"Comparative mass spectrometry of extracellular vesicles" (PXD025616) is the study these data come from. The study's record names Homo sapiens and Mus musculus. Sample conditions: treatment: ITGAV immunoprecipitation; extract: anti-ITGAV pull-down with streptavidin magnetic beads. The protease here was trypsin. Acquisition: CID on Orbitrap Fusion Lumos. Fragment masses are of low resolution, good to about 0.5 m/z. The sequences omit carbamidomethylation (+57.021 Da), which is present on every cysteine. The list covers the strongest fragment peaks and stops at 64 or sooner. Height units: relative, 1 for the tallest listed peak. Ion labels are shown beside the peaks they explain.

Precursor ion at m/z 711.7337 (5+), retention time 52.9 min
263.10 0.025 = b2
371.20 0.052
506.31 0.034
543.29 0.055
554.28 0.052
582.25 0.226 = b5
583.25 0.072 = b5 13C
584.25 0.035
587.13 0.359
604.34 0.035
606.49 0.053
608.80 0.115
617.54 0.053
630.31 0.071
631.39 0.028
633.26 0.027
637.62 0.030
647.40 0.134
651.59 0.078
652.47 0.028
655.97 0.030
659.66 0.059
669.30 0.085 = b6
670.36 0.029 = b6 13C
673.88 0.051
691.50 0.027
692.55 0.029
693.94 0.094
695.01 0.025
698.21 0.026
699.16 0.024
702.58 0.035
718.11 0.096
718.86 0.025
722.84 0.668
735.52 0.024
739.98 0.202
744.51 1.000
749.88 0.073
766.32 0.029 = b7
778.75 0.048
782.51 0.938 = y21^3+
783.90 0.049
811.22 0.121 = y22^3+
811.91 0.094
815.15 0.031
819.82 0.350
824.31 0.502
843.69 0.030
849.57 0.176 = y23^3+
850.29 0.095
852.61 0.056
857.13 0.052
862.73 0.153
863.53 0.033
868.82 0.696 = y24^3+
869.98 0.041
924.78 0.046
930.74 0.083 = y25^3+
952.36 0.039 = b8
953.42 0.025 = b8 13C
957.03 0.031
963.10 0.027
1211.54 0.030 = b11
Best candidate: MMYGVSPWGDSPIDFEDSAHVPCPRGHVIAAR [fairly confident]
Mods: only the fixed ones | Calculated monoisotopic mass: 3553.6329 Da | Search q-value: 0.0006 | Species: Homo sapiens | Order taken from the database: Y3-V5, P12-R32